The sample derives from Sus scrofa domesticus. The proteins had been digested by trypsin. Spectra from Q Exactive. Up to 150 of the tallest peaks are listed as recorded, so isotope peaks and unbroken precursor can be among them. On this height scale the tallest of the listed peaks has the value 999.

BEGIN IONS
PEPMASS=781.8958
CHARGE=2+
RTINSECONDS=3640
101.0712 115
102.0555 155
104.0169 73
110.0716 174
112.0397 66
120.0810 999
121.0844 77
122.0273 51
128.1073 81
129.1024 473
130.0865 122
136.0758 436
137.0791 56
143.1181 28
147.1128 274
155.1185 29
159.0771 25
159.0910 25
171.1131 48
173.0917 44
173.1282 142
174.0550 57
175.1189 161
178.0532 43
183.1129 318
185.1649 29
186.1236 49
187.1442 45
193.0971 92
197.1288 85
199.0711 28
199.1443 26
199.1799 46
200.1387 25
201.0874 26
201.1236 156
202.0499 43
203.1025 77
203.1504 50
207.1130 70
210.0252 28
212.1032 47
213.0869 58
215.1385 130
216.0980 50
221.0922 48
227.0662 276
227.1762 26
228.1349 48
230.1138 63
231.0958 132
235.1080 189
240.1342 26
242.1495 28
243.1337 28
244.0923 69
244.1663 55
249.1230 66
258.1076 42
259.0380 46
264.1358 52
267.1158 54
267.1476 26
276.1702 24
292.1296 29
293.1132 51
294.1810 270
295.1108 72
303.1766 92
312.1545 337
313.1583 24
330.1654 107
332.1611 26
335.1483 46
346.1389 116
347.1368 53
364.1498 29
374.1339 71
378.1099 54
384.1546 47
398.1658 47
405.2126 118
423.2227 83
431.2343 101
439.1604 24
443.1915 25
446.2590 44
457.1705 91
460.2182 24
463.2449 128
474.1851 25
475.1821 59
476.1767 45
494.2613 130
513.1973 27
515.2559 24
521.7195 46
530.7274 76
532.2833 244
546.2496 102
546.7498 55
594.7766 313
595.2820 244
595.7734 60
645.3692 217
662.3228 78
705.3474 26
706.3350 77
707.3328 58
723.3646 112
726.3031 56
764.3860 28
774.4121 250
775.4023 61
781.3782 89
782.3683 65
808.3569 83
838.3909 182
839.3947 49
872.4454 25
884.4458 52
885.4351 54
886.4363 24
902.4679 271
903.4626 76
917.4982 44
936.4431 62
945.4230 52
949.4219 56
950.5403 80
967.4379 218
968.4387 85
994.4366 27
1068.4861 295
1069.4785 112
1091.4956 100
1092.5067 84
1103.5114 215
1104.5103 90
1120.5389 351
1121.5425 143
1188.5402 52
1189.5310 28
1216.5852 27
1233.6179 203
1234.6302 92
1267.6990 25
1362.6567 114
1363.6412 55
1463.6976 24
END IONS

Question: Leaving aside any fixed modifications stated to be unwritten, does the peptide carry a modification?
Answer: Yes, it has dioxidation on W5.

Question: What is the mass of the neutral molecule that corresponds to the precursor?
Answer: The expression (m/z − 1.00728) × 2 evaluates to 1561.777 Da.

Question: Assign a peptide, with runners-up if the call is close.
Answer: {"VTEIW(+31.99)QELTQQR": "90%"}

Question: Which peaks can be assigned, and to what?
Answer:
mz,ion
175.1189,y1
303.1766,y2
431.2343,y3
532.2833,y4
645.3692,y5
774.4121,y6
902.4679,y7
1120.5389,y8
1233.6179,y9
1362.6567,y10
1463.6976,y11
201.1236,b2
330.1654,b3
515.2559,y4-17
884.4458,y7-18
885.4351,y7-17
1103.5114,y8-17
1216.5852,y9-17
183.1129,b2-18
312.1545,b3-18
173.1282,a2
460.2182,internal IW(+31.99)Q
476.1767,internal W(+31.99)QE
101.0712,imm. Q
102.0555,imm. E
159.0910,imm. W
313.1583,b3-18 13C
886.4363,y7-17 13C
1104.5103,y8-17 13C
1121.5425,y8 13C
1234.6302,y9 13C

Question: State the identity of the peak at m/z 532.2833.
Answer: The identity of the m/z 532.2833 peak is y4: the last 4 residues (TQQR), charge 1+.

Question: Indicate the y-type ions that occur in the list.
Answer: y1, y2, y3, y4, y5, y6, y7, y8, y9, y10 and y11.

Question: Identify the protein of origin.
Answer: Superoxide dismutase [Cu-Zn] (SOD3, A0A8D0QL78), residues 101 to 112 (not unique: other genes encoding it, 3).